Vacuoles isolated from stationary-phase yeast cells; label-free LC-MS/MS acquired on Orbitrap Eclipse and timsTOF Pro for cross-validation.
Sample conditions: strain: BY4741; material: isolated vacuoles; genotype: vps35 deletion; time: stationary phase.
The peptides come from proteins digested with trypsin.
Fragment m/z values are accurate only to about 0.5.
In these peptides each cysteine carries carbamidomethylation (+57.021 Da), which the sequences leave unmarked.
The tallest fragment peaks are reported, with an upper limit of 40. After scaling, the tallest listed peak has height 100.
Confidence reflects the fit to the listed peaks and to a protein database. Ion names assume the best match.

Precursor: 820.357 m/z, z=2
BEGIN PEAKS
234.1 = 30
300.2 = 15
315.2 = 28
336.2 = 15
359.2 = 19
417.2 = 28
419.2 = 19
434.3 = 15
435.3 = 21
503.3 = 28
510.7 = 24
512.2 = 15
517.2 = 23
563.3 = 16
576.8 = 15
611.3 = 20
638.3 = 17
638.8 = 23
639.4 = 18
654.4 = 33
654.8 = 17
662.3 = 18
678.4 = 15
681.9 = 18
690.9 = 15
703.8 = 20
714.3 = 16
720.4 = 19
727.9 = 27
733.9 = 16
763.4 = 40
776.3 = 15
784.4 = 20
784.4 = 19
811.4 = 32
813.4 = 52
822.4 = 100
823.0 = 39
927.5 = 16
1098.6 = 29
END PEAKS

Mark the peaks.
234.1 [y2]; 417.2 [y4-NH3]; 434.3 [y4]; 512.2 [b5]; 563.3 [y5]; 690.9 [y12++]; 714.3 [b7]; 811.4 [precursor-H2O++]; 813.4 [y7]

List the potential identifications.
DSGHDSDLSYESLSK (prob. 99%)